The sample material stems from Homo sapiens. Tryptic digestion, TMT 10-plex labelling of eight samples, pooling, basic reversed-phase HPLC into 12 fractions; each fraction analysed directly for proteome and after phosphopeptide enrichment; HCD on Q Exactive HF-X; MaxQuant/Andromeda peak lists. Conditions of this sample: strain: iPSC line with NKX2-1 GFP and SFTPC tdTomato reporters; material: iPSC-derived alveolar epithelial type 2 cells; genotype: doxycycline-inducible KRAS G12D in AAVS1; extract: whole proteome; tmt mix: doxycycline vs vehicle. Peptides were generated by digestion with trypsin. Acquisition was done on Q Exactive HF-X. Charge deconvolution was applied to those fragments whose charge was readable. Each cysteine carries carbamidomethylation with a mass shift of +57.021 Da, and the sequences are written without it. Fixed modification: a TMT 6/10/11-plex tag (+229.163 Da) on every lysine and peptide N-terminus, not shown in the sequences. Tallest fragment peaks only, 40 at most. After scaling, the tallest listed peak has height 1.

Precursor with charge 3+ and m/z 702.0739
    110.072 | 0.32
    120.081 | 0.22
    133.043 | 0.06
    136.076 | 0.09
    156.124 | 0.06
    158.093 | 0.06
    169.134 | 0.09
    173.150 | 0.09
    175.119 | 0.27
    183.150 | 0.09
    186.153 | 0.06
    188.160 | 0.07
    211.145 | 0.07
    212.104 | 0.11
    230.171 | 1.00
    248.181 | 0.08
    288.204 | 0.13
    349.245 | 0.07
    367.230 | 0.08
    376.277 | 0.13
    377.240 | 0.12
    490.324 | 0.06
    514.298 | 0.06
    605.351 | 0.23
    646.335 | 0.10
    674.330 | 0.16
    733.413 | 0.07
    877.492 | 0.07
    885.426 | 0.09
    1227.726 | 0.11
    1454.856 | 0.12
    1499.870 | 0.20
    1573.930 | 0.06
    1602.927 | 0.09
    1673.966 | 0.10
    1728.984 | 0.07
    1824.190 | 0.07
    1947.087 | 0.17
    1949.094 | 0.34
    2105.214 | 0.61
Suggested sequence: FLDAGHKLNFAVASR
Posterior probability: 0.99
Other candidates: -
Share of listed intensity explained: 48% | Bond coverage: 7 of 14 | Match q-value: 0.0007 | Organism: Homo sapiens | Order not fixed by the main ion series: A4-G5, H6-K7, L8-N9, F10-S14
Annotation:
    110.072 | 0.32 (H immonium)
    120.081 | 0.22 (F immonium)
    133.043 | 0.06 (unknown)
    136.076 | 0.09 (unknown)
    156.124 | 0.06 (unknown)
    158.093 | 0.06 (y1-NH3)
    169.134 | 0.09 (unknown)
    173.150 | 0.09 (unknown)
    175.119 | 0.27 (y1)
    183.150 | 0.09 (unknown)
    186.153 | 0.06 (unknown)
    188.160 | 0.07 (unknown)
    211.145 | 0.07 (unknown)
    212.104 | 0.11 (unknown)
    230.171 | 1.00 (whole tag)
    248.181 | 0.08 (unknown)
    288.204 | 0.13 (unknown)
    349.245 | 0.07 (a1)
    367.230 | 0.08 (unknown)
    376.277 | 0.13 (unknown)
    377.240 | 0.12 (b1)
    490.324 | 0.06 (b2)
    514.298 | 0.06 (unknown)
    605.351 | 0.23 (b3)
    646.335 | 0.10 (unknown)
    674.330 | 0.16 (unknown)
    733.413 | 0.07 (b5)
    877.492 | 0.07 (y8)
    885.426 | 0.09 (unknown)
    1227.726 | 0.11 (b7)
    1454.856 | 0.12 (b9)
    1499.870 | 0.20 (y12)
    1573.930 | 0.06 (unknown)
    1602.927 | 0.09 (unknown)
    1673.966 | 0.10 (unknown)
    1728.984 | 0.07 (unknown)
    1824.190 | 0.07 (unknown)
    1947.087 | 0.17 (unknown)
    1949.094 | 0.34 (unknown)
    2105.214 | 0.61 (unknown)